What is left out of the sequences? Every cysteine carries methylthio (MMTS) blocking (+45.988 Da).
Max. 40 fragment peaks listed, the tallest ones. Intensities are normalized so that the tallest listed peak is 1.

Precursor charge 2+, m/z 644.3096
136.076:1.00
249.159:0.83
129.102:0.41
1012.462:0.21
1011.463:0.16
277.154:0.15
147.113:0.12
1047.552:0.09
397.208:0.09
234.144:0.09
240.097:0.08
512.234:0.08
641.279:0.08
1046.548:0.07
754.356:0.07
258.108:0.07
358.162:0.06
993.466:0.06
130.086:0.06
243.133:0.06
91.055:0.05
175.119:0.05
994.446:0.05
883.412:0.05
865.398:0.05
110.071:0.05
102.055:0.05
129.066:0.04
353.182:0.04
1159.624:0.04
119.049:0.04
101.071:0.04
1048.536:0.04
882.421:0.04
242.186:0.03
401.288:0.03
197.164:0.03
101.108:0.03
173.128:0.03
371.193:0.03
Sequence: YIEQLEDYSK - 99%
Modifications: none | Formula: C58H86N12O21 | Mass error: +1.2 ppm | Intensity explained: 79% | Backbone bonds with an ion: 8 of 9 | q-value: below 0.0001 | Species: Diaphorina citri | Precursor neutral mass: 1286.605 Da | Residues the ladder does not order: Y1-I2
Annotated peaks: [(147.113, "y1"), (234.144, "y2"), (397.208, "y3"), (512.234, "y4"), (641.279, "y5"), (754.356, "y6"), (882.421, "y7"), (1011.463, "y8"), (277.154, "b2"), (129.102, "y1-H2O"), (130.086, "y1-NH3"), (865.398, "y7-NH3"), (249.159, "a2"), (240.097, "int. EQ-H2O"), (243.133, "int. IE"), (258.108, "int. EQ"), (353.182, "int. IEQ-H2O"), (358.162, "int. LED"), (371.193, "int. IEQ"), (101.071, "imm(Q)"), (101.108, "imm(K)"), (102.055, "imm(E)"), (136.076, "imm(Y)")]

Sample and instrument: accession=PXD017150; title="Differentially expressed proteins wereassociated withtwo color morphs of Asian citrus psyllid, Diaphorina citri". The biological material was derived from Diaphorina citri. Cleaved with trypsin. Spectra were acquired on Q Exactive.